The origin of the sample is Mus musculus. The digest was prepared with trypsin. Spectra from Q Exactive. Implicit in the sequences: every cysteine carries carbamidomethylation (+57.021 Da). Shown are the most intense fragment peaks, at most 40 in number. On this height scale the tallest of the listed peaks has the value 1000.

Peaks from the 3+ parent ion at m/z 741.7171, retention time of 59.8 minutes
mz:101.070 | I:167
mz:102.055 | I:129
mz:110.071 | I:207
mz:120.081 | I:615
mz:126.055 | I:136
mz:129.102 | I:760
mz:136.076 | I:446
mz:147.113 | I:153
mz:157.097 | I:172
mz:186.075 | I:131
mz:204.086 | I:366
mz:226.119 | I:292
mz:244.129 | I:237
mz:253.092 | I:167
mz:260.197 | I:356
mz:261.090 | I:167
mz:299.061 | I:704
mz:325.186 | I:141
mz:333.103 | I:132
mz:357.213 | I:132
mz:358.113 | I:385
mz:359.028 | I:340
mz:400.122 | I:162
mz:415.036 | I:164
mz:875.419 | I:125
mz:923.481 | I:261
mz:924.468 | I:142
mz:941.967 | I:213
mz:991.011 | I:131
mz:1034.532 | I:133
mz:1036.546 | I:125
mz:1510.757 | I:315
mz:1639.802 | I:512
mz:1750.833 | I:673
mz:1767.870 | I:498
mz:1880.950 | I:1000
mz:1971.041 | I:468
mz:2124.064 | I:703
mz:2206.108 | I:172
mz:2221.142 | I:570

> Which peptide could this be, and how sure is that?
VGSVLQEGCEKISQLYGDLK (confidence 0.99)

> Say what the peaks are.
imm. Q at 101.070, imm. E at 102.055, a2 at 129.102, imm. Y at 136.076, y1 at 147.113, b2 at 157.097, b3-H2O at 226.119, b3 at 244.129, y2 at 260.197, b4-H2O at 325.186, y3-H2O at 357.213, y15-H2O²⁺ at 875.419, y8 at 923.481, y13 at 1510.757, y14 at 1639.802, y15-NH3 at 1750.833, y15 at 1767.870, y16 at 1880.950, y19 at 2124.064

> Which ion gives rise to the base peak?
m/z 1880.950 is due to y16, that is, the last 16 residues (LQEGCEKISQLYGDLK), charge 1+.